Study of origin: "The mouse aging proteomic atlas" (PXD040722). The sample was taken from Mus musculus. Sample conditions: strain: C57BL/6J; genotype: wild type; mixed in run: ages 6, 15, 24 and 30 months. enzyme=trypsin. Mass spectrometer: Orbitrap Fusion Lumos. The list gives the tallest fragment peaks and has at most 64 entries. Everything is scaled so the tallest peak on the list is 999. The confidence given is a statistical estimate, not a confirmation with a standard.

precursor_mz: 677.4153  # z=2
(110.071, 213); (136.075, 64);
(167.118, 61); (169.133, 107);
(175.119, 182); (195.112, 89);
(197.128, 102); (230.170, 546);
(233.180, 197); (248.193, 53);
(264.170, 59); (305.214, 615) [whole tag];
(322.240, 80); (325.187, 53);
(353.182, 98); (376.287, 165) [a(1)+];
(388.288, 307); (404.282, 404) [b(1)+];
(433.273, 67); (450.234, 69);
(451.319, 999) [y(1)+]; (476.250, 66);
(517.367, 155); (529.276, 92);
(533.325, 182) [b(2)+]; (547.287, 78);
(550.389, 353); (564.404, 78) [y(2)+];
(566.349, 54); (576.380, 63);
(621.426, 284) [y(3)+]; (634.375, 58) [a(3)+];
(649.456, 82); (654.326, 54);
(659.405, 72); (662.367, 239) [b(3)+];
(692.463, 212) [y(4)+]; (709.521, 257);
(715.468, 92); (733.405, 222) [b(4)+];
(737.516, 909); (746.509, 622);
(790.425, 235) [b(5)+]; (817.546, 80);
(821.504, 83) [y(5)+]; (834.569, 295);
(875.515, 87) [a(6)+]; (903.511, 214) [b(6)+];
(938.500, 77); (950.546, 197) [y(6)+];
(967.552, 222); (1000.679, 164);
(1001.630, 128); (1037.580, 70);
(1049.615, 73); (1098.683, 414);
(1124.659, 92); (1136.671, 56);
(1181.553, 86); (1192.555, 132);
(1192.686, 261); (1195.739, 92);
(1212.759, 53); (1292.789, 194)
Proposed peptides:
* [TMTpro]-VEEAGLK[TMTpro]	secure
Modifications: a TMTpro tag on the N-terminus and a TMTpro tag on K7
Chemical formula: C48[13C]14H106N10[15N]4O18
Calculated mass: 1352.8161 Da
Mass error: -0.0 ppm
Explained intensity: 35%
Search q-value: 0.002
Order not shown by the fragments: none